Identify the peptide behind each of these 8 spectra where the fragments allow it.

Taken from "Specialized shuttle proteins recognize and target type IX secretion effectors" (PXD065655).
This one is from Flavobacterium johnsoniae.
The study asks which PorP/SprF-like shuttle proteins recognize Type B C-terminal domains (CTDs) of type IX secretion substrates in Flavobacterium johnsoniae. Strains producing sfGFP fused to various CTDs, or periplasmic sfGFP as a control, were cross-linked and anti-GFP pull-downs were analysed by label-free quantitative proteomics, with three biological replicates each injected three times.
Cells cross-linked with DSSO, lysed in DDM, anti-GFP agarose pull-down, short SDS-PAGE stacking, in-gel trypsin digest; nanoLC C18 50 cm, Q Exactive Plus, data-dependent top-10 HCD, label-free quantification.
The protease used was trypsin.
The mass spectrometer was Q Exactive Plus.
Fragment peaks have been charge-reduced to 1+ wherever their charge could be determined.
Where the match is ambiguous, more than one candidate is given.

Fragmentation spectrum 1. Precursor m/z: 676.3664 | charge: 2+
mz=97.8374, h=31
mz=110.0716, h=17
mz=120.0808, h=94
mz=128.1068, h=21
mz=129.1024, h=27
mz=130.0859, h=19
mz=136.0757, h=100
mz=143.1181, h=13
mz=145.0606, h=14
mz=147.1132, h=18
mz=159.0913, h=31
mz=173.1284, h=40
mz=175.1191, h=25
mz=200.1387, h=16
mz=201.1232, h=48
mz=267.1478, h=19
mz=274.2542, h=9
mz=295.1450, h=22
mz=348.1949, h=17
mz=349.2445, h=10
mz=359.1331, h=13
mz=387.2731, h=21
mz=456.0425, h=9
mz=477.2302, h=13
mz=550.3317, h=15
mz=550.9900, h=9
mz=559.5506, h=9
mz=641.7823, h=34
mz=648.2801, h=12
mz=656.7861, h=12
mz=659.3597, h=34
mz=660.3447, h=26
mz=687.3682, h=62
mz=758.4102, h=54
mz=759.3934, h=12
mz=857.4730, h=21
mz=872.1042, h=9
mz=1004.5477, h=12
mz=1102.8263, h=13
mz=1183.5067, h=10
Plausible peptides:
#1 TVFFVAPID(cam)GTK, 0.70
Explained peaks:
mz,ion
120.0808,imm. F
129.1024,y1-H2O
130.0859,y1-NH3
147.1132,y1
173.1284,a2
201.1232,b2
267.1478,int. FF-CO
295.1450,int. FF
348.1949,b3
477.2302,y4
687.3682,y6
758.4102,y7
857.4730,y8
1004.5477,y9

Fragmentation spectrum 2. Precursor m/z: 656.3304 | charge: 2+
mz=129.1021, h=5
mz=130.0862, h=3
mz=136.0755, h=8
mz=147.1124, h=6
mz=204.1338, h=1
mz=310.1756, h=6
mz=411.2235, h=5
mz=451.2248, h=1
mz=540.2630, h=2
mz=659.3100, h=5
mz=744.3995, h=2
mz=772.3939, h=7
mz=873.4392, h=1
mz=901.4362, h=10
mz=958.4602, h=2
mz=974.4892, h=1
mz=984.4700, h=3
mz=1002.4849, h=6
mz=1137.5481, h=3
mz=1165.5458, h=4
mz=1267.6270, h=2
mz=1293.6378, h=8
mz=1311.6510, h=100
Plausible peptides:
#1 RE(cam)TNTIETYK, 0.50
#2 (cam)-RETNTIETYK, 0.15
Explained peaks (best match):
mz,ion
129.1021,y1-H2O
130.0862,y1-NH3
136.0755,imm. Y
147.1124,y1
310.1756,y2
411.2235,y3
451.2248,b7(2+)
540.2630,y4
659.3100,b5
744.3995,a6
772.3939,b6
873.4392,a7
901.4362,b7
974.4892,a8
984.4700,b8-H2O
1002.4849,b8
1137.5481,y9-H2O
1165.5458,b9
1311.6510,precursor

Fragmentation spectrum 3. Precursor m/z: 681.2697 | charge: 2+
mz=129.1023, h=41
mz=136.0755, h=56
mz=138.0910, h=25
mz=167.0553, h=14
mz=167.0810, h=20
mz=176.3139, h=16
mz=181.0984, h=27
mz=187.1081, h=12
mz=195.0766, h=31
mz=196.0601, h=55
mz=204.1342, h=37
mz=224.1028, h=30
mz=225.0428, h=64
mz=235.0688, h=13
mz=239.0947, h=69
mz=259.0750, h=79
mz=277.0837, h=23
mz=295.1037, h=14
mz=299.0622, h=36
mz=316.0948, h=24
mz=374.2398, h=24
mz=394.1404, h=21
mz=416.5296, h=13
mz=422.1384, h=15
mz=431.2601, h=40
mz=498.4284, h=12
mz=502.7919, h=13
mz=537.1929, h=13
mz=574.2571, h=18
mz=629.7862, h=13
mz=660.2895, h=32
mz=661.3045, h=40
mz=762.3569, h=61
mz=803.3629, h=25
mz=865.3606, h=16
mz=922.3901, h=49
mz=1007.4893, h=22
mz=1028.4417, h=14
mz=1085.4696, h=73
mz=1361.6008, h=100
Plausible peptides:
#1 EM(ox)YC(cam)TDDAGVK(cam), 0.45
#2 EM(ox)YC(cam)TD(cam)DAGVK, 0.15
#3 EM(ox)YC(cam)TDD(cam)AGVK, 0.15
Explained peaks (best match):
mz,ion
136.0755,imm. Y
187.1081,y1-NH3
204.1342,y1
259.0750,b2-H2O
277.0837,b2
422.1384,b3-H2O
431.2601,y4
661.3045,y6
762.3569,y7
922.3901,y8
1085.4696,y9

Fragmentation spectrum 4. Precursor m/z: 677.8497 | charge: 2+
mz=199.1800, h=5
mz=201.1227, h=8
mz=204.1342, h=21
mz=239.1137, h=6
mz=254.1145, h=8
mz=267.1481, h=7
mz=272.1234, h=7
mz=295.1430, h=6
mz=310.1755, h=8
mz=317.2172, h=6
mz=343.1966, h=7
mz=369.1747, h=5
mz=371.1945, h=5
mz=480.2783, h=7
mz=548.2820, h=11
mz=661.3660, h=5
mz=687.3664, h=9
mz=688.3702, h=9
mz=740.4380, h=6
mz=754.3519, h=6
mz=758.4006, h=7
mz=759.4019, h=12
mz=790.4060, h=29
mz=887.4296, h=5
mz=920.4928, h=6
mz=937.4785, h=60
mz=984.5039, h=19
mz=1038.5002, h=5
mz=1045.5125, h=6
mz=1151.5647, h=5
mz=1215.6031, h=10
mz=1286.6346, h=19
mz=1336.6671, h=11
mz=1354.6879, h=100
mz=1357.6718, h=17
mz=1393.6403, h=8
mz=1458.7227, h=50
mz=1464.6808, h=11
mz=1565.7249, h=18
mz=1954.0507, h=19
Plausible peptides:
#1 (fo)-KDVDEFIYIGK, 0.60
#2 K(fo)DVDEFIYIGK, 0.20
Explained peaks (best match):
mz,ion
204.1342,y2
254.1145,b2-H2O
272.1234,b2
317.2172,y3
343.1966,a3
371.1945,b3
480.2783,y4
740.4380,y6
984.5039,y8
1151.5647,b9
1354.6879,precursor

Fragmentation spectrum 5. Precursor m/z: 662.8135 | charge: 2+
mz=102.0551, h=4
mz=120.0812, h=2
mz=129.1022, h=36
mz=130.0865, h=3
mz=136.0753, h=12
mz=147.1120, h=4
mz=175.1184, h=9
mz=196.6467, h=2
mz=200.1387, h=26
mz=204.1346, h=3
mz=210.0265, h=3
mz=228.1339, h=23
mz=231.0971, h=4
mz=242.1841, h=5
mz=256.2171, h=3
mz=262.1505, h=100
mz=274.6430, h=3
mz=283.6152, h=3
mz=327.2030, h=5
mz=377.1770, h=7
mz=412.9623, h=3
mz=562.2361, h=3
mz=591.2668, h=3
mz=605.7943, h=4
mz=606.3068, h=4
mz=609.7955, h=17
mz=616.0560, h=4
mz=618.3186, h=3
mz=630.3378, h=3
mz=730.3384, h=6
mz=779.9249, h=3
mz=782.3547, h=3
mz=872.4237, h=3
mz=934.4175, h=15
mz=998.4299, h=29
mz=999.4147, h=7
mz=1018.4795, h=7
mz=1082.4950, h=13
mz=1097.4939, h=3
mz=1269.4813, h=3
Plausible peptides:
#1 NIVPYM(ox)SGD(cam)QK, 0.70
Explained peaks:
mz,ion
129.1022,y1-H2O
130.0865,y1-NH3
136.0753,imm. Y
147.1120,y1
200.1387,a2
228.1339,b2
327.2030,b3
591.2668,y5
605.7943,y10(2+)
998.4299,y8
1097.4939,y9

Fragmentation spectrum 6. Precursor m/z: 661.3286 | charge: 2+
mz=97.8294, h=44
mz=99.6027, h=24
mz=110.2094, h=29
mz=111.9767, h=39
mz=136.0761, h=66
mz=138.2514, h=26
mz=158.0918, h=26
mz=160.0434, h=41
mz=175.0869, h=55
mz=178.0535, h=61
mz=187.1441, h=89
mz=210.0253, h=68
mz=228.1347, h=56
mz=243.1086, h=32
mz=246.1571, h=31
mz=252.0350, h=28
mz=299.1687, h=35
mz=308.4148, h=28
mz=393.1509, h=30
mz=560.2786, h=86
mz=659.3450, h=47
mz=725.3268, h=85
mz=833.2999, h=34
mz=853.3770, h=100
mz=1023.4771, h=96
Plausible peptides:
#1 IGGAGLQYQD(cam)SR, 0.35
Explained peaks:
mz,ion
136.0761,imm. Y
158.0918,y1-NH3
228.1347,b3
243.1086,int. GGAG
299.1687,b4
725.3268,y5
853.3770,y6
1023.4771,y8

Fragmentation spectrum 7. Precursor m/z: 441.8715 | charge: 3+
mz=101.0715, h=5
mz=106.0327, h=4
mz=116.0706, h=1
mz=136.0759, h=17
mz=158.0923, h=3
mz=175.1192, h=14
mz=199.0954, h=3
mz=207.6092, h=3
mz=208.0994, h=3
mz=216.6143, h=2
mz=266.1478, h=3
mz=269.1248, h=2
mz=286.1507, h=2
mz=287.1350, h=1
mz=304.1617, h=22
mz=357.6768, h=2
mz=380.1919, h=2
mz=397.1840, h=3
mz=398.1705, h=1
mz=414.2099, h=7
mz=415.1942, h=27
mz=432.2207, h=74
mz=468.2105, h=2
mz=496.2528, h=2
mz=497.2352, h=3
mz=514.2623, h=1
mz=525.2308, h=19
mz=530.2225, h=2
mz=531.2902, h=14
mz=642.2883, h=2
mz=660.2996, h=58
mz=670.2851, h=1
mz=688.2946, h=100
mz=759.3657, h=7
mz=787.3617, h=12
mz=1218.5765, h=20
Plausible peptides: not identified

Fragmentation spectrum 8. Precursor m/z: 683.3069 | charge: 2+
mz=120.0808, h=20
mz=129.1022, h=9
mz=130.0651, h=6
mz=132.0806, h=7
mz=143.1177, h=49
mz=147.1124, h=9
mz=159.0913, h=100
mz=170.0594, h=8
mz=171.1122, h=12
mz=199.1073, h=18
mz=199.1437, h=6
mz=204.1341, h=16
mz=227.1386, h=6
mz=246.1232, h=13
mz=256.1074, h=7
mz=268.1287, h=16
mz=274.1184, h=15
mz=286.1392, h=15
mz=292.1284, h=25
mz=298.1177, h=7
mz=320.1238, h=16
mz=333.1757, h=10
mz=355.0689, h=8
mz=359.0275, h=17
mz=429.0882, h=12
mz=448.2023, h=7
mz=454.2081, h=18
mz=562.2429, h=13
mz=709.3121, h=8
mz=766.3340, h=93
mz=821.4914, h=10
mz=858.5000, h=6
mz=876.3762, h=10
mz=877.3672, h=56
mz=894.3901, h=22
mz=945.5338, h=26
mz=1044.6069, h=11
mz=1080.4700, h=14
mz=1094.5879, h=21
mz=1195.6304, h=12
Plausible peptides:
#1 (fo)-GISWQGFNDEGK, 0.80
#2 GIS(fo)WQGFNDEGK, 0.05
Protein match: Hypothetical lipoprotein (Fjoh_0405, A5FMX3)
Protein's organism: Flavobacterium johnsoniae
Explained peaks (best match):
mz,ion
120.0808,imm. F
129.1022,y1-H2O
147.1124,y1
159.0913,imm. W
171.1122,a2
199.1073,b2
204.1341,y2
246.1232,int. SW-CO
256.1074,int. SW-H2O
268.1287,b3-H2O
274.1184,int. SW
286.1392,b3
333.1757,y3
448.2023,y4
454.2081,b4-H2O
562.2429,y5
709.3121,y6
766.3340,y7
876.3762,y8-H2O
877.3672,y8-NH3
894.3901,y8
1080.4700,y9